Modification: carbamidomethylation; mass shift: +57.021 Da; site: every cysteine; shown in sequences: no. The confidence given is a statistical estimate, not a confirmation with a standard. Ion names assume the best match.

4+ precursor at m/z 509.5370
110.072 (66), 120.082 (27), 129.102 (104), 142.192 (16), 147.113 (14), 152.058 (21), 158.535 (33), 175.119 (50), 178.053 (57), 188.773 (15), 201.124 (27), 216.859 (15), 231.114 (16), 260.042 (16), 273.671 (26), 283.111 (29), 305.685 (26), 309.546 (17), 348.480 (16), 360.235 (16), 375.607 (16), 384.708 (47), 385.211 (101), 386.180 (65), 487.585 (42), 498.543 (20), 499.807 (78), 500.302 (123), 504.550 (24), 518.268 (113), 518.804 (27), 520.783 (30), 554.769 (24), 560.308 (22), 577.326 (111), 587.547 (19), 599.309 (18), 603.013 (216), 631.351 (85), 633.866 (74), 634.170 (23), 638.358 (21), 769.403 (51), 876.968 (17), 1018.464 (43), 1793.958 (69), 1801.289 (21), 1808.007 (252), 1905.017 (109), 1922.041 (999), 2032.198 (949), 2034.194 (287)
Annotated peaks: {"147.113": "y1", "520.783": "y9++", "577.326": "y10++", "633.866": "y11++", "603.013": "y16+++", "1922.041": "y17", "638.358": "b6", "769.403": "b7", "385.211": "b7++", "129.102": "y1-H2O", "1905.017": "y17-NH3", "201.124": "a2", "110.072": "imm H"}
Leading candidate: LDGRPVMIIGHQKGRETK
Match probability: 0.90
Competing matches: none
Modified residues: none; Chemical formula: C87H151N29O25S; Theoretical neutral mass: 2034.1157 Da; Backbone bonds with an ion: 7 of 17; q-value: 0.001; Protein match: Acetyl-coenzyme A carboxylase carboxyl transferase subunit alpha (accA, P0ABD6); Location: 108-125; Neutral mass: 2034.119 Da; Residues the ladder does not order: G3-V6, G10-T17

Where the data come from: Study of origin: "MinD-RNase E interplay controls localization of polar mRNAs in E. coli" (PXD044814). This sample is of Escherichia coli origin. Sample conditions: strain: chi1488 (minicell-producing); material: minicells (cell poles); extract: anti-GFP pull-down of MS2-GFP-bound RNA, on-bead tryptic digest. enzyme=trypsin. Instrument = Q Exactive Plus. These are deconvoluted peaks, so an ion of higher charge, the precursor included, can appear at its 1+ m/z.